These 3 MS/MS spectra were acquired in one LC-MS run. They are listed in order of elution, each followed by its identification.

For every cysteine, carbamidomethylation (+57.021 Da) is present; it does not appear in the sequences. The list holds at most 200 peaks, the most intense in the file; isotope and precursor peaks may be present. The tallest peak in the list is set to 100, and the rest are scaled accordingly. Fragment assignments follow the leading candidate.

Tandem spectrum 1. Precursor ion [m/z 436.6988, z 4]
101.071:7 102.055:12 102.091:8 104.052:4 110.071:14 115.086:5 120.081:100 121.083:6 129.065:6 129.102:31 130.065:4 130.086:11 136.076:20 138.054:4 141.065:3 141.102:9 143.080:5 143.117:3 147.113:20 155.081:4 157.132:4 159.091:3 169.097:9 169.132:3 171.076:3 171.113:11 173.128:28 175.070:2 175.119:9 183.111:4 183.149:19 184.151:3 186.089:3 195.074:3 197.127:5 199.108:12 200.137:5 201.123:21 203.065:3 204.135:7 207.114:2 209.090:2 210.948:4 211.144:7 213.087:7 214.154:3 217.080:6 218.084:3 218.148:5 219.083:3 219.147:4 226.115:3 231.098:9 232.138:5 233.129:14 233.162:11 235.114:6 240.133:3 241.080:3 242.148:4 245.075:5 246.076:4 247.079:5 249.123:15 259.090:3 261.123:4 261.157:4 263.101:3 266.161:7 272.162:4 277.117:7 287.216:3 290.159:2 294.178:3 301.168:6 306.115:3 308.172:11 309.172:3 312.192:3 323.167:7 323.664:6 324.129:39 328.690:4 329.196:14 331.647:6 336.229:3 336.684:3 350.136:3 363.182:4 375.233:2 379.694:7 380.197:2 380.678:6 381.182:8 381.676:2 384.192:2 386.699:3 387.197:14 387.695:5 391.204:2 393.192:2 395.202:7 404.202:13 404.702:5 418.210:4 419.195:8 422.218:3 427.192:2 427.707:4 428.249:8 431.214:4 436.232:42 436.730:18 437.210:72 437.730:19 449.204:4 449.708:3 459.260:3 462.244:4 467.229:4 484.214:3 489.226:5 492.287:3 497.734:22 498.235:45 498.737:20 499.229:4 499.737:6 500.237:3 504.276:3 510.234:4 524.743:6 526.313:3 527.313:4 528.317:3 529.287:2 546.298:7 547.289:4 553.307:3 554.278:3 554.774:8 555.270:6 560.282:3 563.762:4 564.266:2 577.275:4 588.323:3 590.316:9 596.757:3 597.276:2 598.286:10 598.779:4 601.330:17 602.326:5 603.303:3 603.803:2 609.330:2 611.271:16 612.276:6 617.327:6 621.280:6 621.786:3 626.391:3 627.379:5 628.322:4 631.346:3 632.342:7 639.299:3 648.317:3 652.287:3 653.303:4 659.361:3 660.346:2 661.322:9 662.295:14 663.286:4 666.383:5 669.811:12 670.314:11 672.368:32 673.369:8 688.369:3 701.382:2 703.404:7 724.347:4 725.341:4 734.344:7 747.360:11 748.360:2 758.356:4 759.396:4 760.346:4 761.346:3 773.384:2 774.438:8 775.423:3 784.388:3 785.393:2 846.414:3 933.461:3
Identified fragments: 120.081 [imm F]; 129.102 [y1-H2O]; 201.123 [y2-NH3]; 147.113 [y1]; 249.123 [a2]; 387.197 [y3-NH3]; 110.071 [imm H]; 102.055 [imm E]; 669.811 [y11^2+]; 130.086 [y1-NH3]; 670.314 [y11^2+ iso1]; 554.774 [y9-H2O^2+]; 277.117 [b2]; 101.071 [imm Q]; 734.344 [y12^2+]; 121.083 [imm F iso1]; 621.280 [y10^2+]; 200.137 [y2-H2O]; 218.148 [y2]; 431.214 [y7^2+]; 725.341 [y12-H2O^2+]; 563.762 [y9^2+]; 621.786 [y10^2+ iso1]; 159.091 [imm W]; 564.266 [y9^2+ iso1]
Sequence: FEEPDQHDREGWAK
Est. probability: 99%
Precursor mass error: +0.7 ppm; Explained intensity: 22%

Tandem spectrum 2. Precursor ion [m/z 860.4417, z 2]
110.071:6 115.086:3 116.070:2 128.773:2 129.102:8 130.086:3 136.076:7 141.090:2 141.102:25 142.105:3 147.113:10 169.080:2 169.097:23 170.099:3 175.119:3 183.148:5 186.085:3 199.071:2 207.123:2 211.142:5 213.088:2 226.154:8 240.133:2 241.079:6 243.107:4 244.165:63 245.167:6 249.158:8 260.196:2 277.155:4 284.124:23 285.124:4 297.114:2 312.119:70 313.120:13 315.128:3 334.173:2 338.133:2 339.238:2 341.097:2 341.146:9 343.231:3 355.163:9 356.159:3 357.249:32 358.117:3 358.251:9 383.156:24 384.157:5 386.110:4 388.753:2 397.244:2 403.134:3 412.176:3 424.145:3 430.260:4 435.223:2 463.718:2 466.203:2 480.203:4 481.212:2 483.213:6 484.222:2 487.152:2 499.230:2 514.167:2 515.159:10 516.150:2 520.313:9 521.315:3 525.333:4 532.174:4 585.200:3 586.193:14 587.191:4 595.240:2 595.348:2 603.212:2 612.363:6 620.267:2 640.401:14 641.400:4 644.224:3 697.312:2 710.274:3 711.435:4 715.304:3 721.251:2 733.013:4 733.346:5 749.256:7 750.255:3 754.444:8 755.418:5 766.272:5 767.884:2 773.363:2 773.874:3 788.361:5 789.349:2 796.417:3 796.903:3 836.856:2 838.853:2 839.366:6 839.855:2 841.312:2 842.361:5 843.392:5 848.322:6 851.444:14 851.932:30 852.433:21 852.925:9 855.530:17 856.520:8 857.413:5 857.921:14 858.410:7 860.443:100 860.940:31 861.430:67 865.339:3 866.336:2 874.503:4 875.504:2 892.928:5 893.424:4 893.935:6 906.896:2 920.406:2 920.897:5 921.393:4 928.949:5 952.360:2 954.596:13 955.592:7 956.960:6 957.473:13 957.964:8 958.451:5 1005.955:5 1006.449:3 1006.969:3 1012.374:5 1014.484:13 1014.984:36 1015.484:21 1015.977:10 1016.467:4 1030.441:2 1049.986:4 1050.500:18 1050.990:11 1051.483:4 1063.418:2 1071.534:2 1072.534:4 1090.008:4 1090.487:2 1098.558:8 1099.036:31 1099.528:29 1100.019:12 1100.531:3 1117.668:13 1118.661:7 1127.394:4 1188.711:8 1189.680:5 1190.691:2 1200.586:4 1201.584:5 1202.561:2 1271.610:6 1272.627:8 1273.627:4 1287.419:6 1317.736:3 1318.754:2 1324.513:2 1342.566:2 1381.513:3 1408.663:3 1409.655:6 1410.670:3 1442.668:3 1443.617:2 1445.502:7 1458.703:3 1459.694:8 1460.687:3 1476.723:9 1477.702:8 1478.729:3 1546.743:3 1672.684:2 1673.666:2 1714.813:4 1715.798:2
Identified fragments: 860.443 [precursor^2+]; 244.165 [y2]; 860.940 [precursor^2+ iso1]; 851.932 [precursor-NH3^2+]; 852.433 [precursor-NH3^2+ iso1]; 855.530 [y8]; 586.193 [b6-NH3]; 851.444 [precursor-H2O^2+]; 640.401 [y6]; 1117.668 [y10]; 954.596 [y9]; 147.113 [y1]; 515.159 [b5-NH3]; 1476.723 [b14]; 1272.627 [b12-H2O]; 1188.711 [y11]; 226.154 [y2-H2O]; 1459.694 [b14-NH3]; 129.102 [y1-H2O]; 136.076 [imm Y]; 749.256 [b7-NH3]; 955.592 [y9 iso1]; 245.167 [y2 iso1]; 848.322 [b8-NH3]; 766.272 [b7]; 243.107 [b3]; 641.400 [y6 iso1]; 430.260 [y4]; 1273.627 [b12-H2O iso1]; 525.333 [y5-H2O]; 386.110 [b4-NH3]; 532.174 [b5]; 865.339 [b8]; 343.231 [y3]; 130.086 [y1-NH3]; 1460.687 [b14-NH3 iso1]; 1458.703 [b14-H2O]; 186.085 [b2]; 750.255 [b7-NH3 iso1]; 796.417 [y15^2+]; 1317.736 [y12]; 403.134 [b4]; 585.200 [b6-H2O]; 603.212 [b6]; 866.336 [b8 iso1]; 334.173 [AYV internal]; 397.244 [PISV internal]; 514.167 [b5-H2O]; 767.884 [y14^2+]; 339.238 [KPI internal]
Sequence: QGGCEAYVSKPISVPK
Est. probability: 99%
Precursor mass error: +1.6 ppm; Explained intensity: 34%

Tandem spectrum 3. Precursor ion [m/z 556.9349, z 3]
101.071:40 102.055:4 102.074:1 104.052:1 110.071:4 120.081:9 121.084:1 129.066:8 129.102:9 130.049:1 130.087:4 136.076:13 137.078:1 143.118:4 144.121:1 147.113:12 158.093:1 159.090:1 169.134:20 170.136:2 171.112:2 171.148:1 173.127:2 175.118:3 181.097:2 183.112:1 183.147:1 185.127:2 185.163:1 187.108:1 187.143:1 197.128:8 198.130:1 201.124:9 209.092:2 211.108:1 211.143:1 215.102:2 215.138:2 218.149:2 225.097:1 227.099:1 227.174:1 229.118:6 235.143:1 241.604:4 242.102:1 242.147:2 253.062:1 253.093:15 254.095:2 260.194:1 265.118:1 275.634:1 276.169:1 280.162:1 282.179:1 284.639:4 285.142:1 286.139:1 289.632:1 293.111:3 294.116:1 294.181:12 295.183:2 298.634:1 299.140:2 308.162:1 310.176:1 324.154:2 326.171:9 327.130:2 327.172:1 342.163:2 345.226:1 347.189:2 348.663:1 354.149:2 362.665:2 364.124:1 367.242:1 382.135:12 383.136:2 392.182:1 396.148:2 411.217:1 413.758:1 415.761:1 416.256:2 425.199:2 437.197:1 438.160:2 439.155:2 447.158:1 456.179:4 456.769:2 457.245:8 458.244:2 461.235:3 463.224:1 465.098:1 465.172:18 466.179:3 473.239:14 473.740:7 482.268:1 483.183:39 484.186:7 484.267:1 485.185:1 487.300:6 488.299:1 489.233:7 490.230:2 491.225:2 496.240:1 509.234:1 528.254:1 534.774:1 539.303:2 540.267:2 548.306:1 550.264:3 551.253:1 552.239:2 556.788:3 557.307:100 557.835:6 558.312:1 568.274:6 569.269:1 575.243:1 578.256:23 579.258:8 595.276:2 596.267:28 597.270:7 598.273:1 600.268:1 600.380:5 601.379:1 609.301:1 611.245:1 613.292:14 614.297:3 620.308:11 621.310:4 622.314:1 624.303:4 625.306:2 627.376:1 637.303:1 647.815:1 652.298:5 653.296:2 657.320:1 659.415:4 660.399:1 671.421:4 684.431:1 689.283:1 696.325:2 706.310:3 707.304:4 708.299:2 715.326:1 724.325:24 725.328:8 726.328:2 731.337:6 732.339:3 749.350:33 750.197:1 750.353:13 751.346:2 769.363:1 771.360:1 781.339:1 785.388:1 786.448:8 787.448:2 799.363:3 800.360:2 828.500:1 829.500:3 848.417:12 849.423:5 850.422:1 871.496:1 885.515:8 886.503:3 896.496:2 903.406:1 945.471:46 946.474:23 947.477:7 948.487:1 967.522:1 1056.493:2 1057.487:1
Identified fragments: 945.471 [y7]; 101.071 [imm Q]; 483.183 [b4]; 749.350 [y5]; 596.267 [b5]; 724.325 [b6]; 578.256 [b5-H2O]; 946.474 [y7 iso1]; 169.134 [PV-CO internal]; 465.172 [b4-H2O]; 253.093 [b2]; 473.239 [y7^2+]; 750.353 [y5 iso1]; 136.076 [imm Y]; 382.135 [b3]; 294.181 [y2]; 147.113 [y1]; 848.417 [y6]; 620.308 [y4]; 129.102 [y1-H2O]; 120.081 [imm F]; 326.171 [PVE internal]; 725.328 [b6 iso1]; 197.128 [PV internal]; 457.245 [y3]; 579.258 [b5-H2O iso1]; 484.186 [b4 iso1]; 597.270 [b5 iso1]; 947.477 [y7 iso2]; 473.740 [y7^2+ iso1]; 489.233 [PVEY internal]; 731.337 [y5-H2O]; 568.274 [a5]; 652.298 [PVEYY internal]; 849.423 [y6 iso1]; 621.310 [y4 iso1]; 707.304 [b6-NH3]; 130.087 [y1-NH3]; 102.055 [imm E]; 456.179 [EYY internal]; 110.071 [imm H]; 466.179 [b4-H2O iso1]; 706.310 [b6-H2O]; 293.111 [EY internal]; 732.339 [y5-H2O iso1]; 799.363 [PVEYYF internal]; 1056.493 [y8-NH3]; 653.296 [PVEYY internal iso1]; 215.138 [TL internal]; 383.136 [b3 iso1]; 362.665 [b6^2+]; 458.244 [y3 iso1]; 354.149 [b6-NH3^2+]; 254.095 [b2 iso1]; 295.183 [y2 iso1]; 800.360 [PVEYYF internal iso1]; 170.136 [PV-CO internal iso1]; 726.328 [b6 iso2]; 225.097 [a2]; 121.084 [imm F iso1]; 265.118 [EY-CO internal]; 298.634 [b5^2+]; 392.182 [VEY internal]; 598.273 [b5 iso2]; 850.422 [y6 iso2]; 622.314 [y4 iso2]; 485.185 [b4 iso2]; 327.172 [PVE internal iso1]; 364.124 [b3-H2O]; 198.130 [PV internal iso1]; 294.116 [EY internal iso1]; 102.074 [imm Q iso1]; 187.143 [TL-CO internal]; 948.487 [y7 iso3]; 289.632 [b5-H2O^2+]; 137.078 [imm Y iso1]; 276.169 [y2-H2O]; 308.162 [PVE-H2O internal]
Sequence: DHETLQPVEYYFK
Est. probability: 99%
Precursor mass error: -0.2 ppm; Explained intensity: 64%
Looks chimeric with: EVVDALAAAVR [z=2] - 175.118 [y1]; 229.118 [b2]; 345.226 [y3]; 487.300 [y5]; 600.380 [y6]; 671.421 [y7]; 786.448 [y8]; 885.515 [y9]

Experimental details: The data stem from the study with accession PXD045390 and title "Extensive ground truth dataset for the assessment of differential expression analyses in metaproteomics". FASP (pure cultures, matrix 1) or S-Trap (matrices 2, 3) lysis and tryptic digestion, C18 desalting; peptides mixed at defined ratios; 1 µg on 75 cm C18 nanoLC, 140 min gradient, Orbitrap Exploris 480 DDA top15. Digestion was done with trypsin. How were the spectra acquired? On Orbitrap Exploris 480, using HCD.